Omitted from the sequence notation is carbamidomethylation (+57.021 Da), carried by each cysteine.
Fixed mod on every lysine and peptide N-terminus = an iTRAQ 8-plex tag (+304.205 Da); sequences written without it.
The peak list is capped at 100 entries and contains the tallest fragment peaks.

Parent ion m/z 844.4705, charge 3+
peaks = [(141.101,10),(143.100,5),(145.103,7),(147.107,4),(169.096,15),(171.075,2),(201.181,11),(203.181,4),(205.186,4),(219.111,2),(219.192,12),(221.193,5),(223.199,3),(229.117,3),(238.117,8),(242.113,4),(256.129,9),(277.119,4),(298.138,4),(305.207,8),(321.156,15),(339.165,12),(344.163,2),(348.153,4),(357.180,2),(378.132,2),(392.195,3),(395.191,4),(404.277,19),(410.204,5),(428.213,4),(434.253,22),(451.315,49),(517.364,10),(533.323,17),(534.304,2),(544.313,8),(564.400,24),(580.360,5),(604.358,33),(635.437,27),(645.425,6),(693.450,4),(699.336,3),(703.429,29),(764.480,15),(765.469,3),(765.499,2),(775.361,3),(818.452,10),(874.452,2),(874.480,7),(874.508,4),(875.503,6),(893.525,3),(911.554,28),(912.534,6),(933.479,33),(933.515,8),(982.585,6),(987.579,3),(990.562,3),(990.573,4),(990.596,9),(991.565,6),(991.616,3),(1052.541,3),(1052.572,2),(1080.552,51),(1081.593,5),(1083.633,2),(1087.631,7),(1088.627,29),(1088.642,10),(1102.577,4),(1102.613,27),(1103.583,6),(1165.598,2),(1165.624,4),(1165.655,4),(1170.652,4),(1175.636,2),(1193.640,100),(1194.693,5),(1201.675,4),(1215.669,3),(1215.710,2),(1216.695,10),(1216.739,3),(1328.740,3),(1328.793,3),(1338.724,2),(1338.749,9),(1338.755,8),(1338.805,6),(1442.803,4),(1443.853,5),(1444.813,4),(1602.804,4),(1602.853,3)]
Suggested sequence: EVAVN[Deamidated]DFLPASTAFEAIK (almost certain, 99%)
Modified residues: deamidation on N5
Molecular formula: C102[13C]14H183N25[15N]2O35
Calculated monoisotopic mass: 2530.3780 Da
Matched intensity: 55%
Backbone bonds with an ion: 16 of 17
Residues the ladder does not order: P9-A10
Peak labels:
- 451.315: y1
- 564.400: y2
- 635.437: y3
- 764.480: y4
- 911.554: y5
- 982.585: y6
- 1083.633: y7
- 1170.652: y8
- 1338.755: y10
- 434.253: b1
- 533.323: b2
- 604.358: b3
- 703.429: b4
- 818.452: b5
- 933.479: b6
- 1080.552: b7
- 1193.640: b8
- 1175.636: b8-18
- 141.101: PA-28 internal
- 169.096: PA internal
- 219.111: AF internal
- 238.117: PAS-18 internal
- 256.129: PAS internal
- 277.119: FE internal
- 348.153: AFE internal
- 378.132: N[Deamidated]DF internal
- 428.213: PASTA internal

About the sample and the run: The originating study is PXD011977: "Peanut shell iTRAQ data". The biological source of the sample is Arachis hypogaea. The protease here was trypsin. Measurements were performed with TripleTOF 5600 as the instrument.